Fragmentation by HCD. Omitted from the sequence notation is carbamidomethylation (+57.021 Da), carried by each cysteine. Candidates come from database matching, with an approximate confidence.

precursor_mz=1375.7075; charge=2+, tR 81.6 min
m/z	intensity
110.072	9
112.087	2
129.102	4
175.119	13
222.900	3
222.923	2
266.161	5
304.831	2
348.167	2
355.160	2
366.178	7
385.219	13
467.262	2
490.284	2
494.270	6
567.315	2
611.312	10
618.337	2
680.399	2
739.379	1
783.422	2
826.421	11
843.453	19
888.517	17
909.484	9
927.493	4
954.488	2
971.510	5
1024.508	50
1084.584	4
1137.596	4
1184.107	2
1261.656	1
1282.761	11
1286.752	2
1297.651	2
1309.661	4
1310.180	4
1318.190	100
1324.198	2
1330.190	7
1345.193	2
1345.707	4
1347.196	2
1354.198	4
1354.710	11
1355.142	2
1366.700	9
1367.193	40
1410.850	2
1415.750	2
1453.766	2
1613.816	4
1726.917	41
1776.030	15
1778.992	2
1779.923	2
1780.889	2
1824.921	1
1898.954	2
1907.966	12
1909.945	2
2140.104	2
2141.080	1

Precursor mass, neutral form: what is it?
2749.400 Da; that is (m/z − 1.00728) times 2.

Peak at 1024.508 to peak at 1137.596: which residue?
Gap 113.088: leucine or isoleucine (L/I), residue mass 113.084.

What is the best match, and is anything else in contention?
#1 N(deam)LRPEQLGDICVGNVLQPGAGAIMAR, 0.99

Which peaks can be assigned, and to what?
175.119	y1
490.284	y4
618.337	y6
843.453	y9
971.510	y10
1084.584	y11
1354.710	y14
1453.766	y15
1613.816	y16
1726.917	y17
1898.954	y19
2140.104	y21
1261.656	y24²⁺
1318.190	y25²⁺
385.219	b3
611.312	b5
739.379	b6
909.484	b8
1024.508	b9
1137.596	b10
1779.923	b16
1907.966	b17
954.488	b17²⁺
826.421	y9-NH3
1824.921	y18-NH3
1309.661	y25-NH3²⁺
1366.700	precursor-H2O²⁺
1367.193	precursor-NH3²⁺
355.160	int(PEQ)
467.262	int(PGAGAI)
112.087	immonium R-NH3

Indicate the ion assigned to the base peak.
At m/z 1318.190: y25²⁺, corresponding to the last 25 residues (LRPEQLGDICVGNVLQPGAGAIMAR), charge 2+.

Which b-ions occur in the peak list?
b3, b5, b6, b8, b9, b10, b16 and b17.